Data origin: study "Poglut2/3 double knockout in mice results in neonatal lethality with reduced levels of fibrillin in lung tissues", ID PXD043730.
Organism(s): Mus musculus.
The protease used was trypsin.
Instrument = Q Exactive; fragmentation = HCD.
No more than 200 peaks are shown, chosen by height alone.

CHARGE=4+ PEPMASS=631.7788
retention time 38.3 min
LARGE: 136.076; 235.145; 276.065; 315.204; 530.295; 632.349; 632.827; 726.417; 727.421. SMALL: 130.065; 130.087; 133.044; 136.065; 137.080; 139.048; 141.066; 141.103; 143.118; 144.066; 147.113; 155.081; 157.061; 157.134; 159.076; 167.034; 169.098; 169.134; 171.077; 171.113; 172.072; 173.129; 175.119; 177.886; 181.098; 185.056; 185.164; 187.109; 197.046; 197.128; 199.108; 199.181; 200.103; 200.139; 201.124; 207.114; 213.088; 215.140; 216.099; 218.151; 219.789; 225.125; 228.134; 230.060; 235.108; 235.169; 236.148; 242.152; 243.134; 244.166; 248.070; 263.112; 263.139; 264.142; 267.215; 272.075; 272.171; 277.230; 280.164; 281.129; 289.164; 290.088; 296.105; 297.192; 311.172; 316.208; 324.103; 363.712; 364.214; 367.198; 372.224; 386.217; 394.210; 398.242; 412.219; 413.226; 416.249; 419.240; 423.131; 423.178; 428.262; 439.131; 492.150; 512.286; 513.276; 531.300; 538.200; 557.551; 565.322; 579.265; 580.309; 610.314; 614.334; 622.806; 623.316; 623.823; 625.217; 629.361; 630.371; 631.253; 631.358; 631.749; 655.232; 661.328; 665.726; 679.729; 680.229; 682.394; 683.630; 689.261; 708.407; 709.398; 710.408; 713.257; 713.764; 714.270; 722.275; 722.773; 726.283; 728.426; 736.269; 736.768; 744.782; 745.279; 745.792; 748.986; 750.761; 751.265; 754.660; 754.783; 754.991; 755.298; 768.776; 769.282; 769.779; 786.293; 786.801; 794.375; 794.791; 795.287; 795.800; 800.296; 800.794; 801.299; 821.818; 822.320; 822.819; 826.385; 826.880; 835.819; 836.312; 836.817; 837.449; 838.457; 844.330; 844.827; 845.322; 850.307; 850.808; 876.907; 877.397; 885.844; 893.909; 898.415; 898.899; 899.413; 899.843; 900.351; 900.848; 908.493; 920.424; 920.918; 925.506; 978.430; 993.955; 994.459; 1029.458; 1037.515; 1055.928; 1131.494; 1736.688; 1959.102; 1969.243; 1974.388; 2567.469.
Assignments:
147.113	y1 +K
218.151	y2 +A
315.204	y3 +P
416.249	y4 +T
530.295	y5 +N
629.361	y6 +V
726.417	y7 +P
363.712	y7++
925.506	y9 +AQ
826.385	y15++
876.907	y16++ +T
920.424	y17++ +S
993.955	y18++ +F
1131.494	y20++ +C[Carbamidomethyl]D
263.139	b2 +VY
423.178	b3 +C[Carbamidomethyl]
538.200	b4 +D
130.087	y1-NH3
200.139	y2-H2O
201.124	y2-NH3
297.192	y3-H2O
398.242	y4-H2O
512.286	y5-H2O
513.276	y5-NH3
708.407	y7-H2O
709.398	y7-NH3
837.449	y8-NH3
908.493	y9-NH3
235.145	a2
141.066	internal TG-H2O
141.103	internal PA-CO
159.076	internal TG
169.098	internal PA
169.134	internal PV-CO
171.113	internal TP-CO
181.098	internal TP-H2O
197.128	internal PV
199.108	internal TP
200.103	internal QA
207.114	internal FS-CO
216.099	internal NT
235.108	internal FS
242.152	internal IQ
248.070	internal C[Carbamidomethyl]D-CO
276.065	internal C[Carbamidomethyl]D
296.105	internal YC[Carbamidomethyl]-CO
311.172	internal PVN
324.103	internal YC[Carbamidomethyl]
412.219	internal PVNT
439.131	internal YC[Carbamidomethyl]D
580.309	internal PVNTPA
133.044	immonium C(cam)
136.076	immonium Y
137.080	immonium Y isotope
236.148	a2 isotope
264.142	b2 isotope
316.208	y3 isotope
364.214	y7++ isotope
413.226	internal PVNT isotope
531.300	y5 isotope
727.421	y7 isotope
728.426	y7 2nd isotope
826.880	y15++ isotope
838.457	y8-NH3 isotope
920.918	y17++ isotope
994.459	y18++ isotope
Candidates:
#1 VYC[Carbamidomethyl]DFSTGETC[Carbamidomethyl]IQAQPVNTPAK + a calcium ion in place of two protons (+37.947 Da) (site open) [fairly confident, 90%]
Protein match: Collagen alpha-2(I) chain (Col1a2, Q01149)
Species: Mus musculus
Precursor neutral mass: 2523.086 Da